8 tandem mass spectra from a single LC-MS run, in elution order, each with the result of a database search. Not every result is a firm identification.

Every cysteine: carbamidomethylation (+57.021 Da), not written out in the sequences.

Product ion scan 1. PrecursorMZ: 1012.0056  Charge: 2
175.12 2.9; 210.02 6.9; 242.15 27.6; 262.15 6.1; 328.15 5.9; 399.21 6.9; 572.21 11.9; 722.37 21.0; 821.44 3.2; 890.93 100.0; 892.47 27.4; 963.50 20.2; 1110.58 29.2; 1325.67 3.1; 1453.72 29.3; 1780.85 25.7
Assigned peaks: 175.12: y1; 242.15: b2; 262.15: y2; 328.15: int PTE; 399.21: y3; 722.37: y6; 821.44: y7; 890.93: y16++; 892.47: y8; 963.50: y9; 1110.58: y10; 1453.72: y13; 1780.85: y16
Match: LQPTEEDVFAAVSHVHSR via the M+1 peak (prob. 99%)
Matched intensity: 93% | Organism: Pseudomonas putida | Order taken from the database: L1-Q2, P3-E5, E6-V8, S13-V15

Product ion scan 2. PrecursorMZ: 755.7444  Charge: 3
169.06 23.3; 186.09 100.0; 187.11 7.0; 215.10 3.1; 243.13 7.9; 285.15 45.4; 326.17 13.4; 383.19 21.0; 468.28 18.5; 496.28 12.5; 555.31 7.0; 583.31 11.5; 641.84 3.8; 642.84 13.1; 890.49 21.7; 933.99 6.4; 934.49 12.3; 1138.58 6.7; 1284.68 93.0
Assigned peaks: 169.06: b2-NH3; 186.09: b2; 285.15: b3; 326.17: int PLD; 383.19: int PLDG; 496.28: int PLDGI; 642.84: y11++; 890.49: y16++; 933.99: y17++; 934.49: y17++ M+1; 1284.68: y11
Match: GQVLSPLDGIPYTAKDSYLVK via the M+1 peak (prob. 90%)
Matched intensity: 85% | Organism: Pseudomonas putida | Order taken from the database: G1-Q2, P6-I10, P11-K21

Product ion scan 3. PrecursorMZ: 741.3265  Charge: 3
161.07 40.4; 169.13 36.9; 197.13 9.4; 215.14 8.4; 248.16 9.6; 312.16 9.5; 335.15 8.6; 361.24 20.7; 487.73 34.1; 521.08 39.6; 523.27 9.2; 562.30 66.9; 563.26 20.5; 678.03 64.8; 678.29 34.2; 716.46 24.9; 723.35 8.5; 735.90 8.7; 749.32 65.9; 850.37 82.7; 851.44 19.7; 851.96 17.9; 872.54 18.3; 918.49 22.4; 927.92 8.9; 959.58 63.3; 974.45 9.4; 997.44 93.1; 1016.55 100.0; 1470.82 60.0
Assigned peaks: 335.15: y2; 563.26: y4; 678.29: y5; 749.32: y6; 850.37: y7; 997.44: y8
Match: SAYAEDLDVCVFTADVECR via the M+2 peak (prob. 90%)
Matched intensity: 30% | Organism: Pseudomonas putida | Order taken from the database: S1-V11, V16-E17, C18-R19

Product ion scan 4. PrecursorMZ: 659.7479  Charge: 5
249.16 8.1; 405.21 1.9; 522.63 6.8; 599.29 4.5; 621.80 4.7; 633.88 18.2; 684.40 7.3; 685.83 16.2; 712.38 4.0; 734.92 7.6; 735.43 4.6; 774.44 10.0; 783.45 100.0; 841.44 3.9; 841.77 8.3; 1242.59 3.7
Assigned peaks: 249.16: a2; 405.21: b3; 522.63: y13+++; 621.80: b10++; 633.88: y10++; 684.40: y11++; 685.83: b11++; 734.92: y12++; 774.44: y13-H2O++; 783.45: y13++; 1242.59: b10
Match: YLQLCAEHNIQVCVPTTPAQIYHLLRR via the M+1 peak (prob. 90%)
Matched intensity: 88% | Organism: Pseudomonas putida | Order taken from the database: Y1-Q3, L4-I10, V12-V14, P18-R27

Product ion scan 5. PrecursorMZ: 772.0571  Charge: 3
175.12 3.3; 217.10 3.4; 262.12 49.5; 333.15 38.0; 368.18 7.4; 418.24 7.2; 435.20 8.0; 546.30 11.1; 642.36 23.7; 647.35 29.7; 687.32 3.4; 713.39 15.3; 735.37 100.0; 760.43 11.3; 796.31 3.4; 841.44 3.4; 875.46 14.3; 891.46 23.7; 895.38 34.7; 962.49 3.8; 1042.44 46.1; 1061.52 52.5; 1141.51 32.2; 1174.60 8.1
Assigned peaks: 262.12: b2; 333.15: b3; 368.18: y6++; 735.37: y6; 891.46: y8; 962.49: y9
Match: FNAFIMQKLEEAGVPTQFDK via the M+1 peak (prob. 90%)
Matched intensity: 42% | Organism: Pseudomonas putida | Order taken from the database: F1-N2, F4-E11, G13-V14, P15-K20

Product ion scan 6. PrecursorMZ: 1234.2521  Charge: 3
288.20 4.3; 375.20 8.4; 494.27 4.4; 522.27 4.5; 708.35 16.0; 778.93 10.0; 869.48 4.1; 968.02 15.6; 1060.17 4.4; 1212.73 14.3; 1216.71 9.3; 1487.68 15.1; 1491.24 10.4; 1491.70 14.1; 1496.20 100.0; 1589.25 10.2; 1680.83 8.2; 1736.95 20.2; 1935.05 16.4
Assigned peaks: 288.20: y2; 375.20: b4; 494.27: a5; 522.27: b5; 708.35: b6; 1487.68: y27-NH3++; 1496.20: y27++; 1589.25: y28++; 1680.83: y15
Match: AVFGFWPANQVDDDDIEVYGEDGQALATLHHLR via the M+2 peak (prob. 60%)

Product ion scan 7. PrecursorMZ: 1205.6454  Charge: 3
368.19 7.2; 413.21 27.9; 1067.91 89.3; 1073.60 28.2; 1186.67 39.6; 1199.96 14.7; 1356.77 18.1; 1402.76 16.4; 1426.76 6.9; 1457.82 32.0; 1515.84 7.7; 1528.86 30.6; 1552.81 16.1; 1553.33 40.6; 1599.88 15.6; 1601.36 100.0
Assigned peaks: 413.21: b5; 1073.60: y10; 1186.67: y11; 1356.77: y13; 1457.82: y14; 1528.86: y15; 1552.81: y30++; 1599.88: y16; 1601.36: y31++
Match: AVAGNPPGVAQIKGPDIQDWAATGLLDADVLKDVAK via the M+1 peak (prob. 40%); or AVAGNPPGVAQIKGPDIQDWAATGLLDGDVLKEVAK via the M+1 peak (prob. 15%)

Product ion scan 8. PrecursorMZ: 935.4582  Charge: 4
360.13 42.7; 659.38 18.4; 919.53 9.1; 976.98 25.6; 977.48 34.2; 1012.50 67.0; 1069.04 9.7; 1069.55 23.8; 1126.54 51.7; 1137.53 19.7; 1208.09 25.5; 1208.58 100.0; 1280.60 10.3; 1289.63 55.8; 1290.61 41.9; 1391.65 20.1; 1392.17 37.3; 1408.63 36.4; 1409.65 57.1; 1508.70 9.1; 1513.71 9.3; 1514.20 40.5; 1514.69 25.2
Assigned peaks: 976.98: y16++; 977.48: y16++ M+1; 1012.50: y17++; 1069.04: y18++; 1069.55: y18++ M+1; 1126.54: y19++; 1208.09: y20++; 1280.60: b22-NH3++; 1289.63: y21++; 1391.65: y23++; 1392.17: y23++ M+1; 1513.71: y25++; 1514.20: y25++ M+1
Match: MVIGPVIDEGFYYDIAYERPFTPEDMAAIEKR via the M+3 peak (prob. 90%)
Matched intensity: 53% | Organism: Pseudomonas putida | Order taken from the database: M1-I7, D8-E9, G10-F11, Y17-R32

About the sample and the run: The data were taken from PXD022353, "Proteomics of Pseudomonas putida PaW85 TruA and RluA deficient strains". The sample originates from Pseudomonas putida KT2440. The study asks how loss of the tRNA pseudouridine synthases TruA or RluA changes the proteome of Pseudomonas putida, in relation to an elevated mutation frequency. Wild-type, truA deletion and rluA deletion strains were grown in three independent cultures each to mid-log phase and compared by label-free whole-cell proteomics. Sample conditions: strain: PaW85 (KT2440 isogenic); material: whole cells; genotype: wild type; medium: M9 glucose + casamino acids; time: mid-log phase. The peptides result from digestion with trypsin. The measurements were made on LTQ Orbitrap XL.